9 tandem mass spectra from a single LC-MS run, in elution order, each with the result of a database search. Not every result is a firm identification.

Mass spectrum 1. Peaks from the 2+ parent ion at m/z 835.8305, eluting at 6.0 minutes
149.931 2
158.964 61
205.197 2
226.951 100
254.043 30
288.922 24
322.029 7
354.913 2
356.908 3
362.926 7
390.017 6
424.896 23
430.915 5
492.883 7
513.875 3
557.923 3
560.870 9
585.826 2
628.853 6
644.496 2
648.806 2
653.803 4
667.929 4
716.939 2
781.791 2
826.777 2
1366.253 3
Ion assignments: -
Match: not identified

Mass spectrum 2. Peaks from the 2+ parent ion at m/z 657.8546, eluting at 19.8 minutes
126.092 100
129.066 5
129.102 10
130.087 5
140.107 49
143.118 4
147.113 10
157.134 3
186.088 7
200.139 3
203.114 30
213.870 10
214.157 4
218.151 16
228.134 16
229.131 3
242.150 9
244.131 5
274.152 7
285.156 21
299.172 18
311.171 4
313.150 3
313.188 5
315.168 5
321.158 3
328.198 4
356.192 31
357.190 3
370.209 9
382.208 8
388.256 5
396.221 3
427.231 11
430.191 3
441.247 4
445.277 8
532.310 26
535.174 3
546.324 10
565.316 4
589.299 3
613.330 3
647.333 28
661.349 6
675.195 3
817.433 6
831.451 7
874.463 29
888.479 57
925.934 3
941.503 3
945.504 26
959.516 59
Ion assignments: 147.113 [y1], 874.463 [y9], 945.504 [y10], 565.316 [y12++], 129.066 [b2], 186.088 [b3], 370.209 [b5], 441.247 [b6], 129.102 [y1-H2O], 130.087 [y1-NH3]
Match: GAGAIAGASASPKEK
Confidence: highly likely
Other candidates: -
Modifications: none; Theoretical neutral mass: 1313.6939 Da; Bonds covered: 5 of 14; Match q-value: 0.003

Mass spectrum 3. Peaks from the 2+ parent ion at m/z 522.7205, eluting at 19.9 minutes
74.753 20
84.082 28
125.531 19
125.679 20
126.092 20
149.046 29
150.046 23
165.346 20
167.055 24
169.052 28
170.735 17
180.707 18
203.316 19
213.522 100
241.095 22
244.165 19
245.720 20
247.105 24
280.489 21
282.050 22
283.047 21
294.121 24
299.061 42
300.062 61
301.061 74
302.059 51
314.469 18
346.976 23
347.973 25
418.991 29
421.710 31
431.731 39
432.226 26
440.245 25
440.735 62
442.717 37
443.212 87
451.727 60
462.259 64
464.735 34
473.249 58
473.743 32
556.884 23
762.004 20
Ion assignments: -
Match: none found

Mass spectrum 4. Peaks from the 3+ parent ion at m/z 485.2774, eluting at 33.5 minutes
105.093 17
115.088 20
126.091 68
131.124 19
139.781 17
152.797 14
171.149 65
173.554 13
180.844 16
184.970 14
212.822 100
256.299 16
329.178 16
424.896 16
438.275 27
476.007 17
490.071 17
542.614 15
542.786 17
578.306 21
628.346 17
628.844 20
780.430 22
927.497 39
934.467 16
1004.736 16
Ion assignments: -
Match: none found

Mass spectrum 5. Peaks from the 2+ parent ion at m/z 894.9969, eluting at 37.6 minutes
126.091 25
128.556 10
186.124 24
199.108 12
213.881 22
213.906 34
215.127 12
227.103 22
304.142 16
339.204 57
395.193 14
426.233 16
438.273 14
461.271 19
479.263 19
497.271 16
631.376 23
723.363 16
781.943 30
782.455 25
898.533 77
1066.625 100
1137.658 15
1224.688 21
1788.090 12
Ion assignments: -
Match: no confident match

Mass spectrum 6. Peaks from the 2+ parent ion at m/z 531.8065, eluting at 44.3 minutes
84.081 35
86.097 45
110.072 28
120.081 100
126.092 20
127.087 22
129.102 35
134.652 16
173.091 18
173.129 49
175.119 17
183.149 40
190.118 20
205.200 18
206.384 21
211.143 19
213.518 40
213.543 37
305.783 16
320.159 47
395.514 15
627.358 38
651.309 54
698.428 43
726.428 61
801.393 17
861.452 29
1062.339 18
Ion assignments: -
Match: no reliable match

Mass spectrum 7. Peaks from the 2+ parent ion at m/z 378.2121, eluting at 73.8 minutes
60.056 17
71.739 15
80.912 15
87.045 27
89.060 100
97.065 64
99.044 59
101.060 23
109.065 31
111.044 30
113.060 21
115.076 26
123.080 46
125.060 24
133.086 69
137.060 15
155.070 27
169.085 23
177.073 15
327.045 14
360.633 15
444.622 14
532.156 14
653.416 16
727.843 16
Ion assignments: -
Match: none found

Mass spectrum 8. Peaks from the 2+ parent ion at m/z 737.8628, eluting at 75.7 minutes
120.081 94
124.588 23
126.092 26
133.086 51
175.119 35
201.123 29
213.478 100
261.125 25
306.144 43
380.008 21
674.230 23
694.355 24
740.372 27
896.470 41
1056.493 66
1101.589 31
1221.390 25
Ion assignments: 175.119 [y1], 740.372 [y5], 896.470 [y7], 1056.493 [y8], 694.355 [y11++], 306.144 [b3], 120.081 [immonium F], 126.092 [immonium K(ac)-NH3]
Match: SAFLC(+57.02)GVMK(+42.01)TYR
Confidence: highly likely
Other candidates: -
Modifications: carbamidomethylation on C5 and acetylation on K9; Theoretical neutral mass: 1473.7108 Da; Bonds covered: 6 of 11; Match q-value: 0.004

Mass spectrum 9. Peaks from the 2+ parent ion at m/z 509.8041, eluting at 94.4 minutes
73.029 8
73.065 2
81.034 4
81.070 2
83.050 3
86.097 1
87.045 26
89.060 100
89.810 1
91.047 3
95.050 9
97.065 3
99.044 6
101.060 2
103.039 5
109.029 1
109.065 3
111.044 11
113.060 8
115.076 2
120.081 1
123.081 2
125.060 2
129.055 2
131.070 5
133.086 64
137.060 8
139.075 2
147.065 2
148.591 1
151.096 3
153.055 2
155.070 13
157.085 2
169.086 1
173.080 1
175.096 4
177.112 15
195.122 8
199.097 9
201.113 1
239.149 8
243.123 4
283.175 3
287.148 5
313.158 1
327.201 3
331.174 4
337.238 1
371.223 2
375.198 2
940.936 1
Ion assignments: -
Match: unknown

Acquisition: The sample analysed here came from Mus musculus. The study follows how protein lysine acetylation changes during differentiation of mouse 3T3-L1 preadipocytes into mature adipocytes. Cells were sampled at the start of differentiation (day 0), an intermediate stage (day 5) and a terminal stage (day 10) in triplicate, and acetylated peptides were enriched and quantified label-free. Sample details: strain: 3T3-L1; material: differentiating adipocyte cells; extract: acetyl-lysine peptide immunoaffinity enrichment. Protease used: trypsin. Data acquired on Q Exactive HF.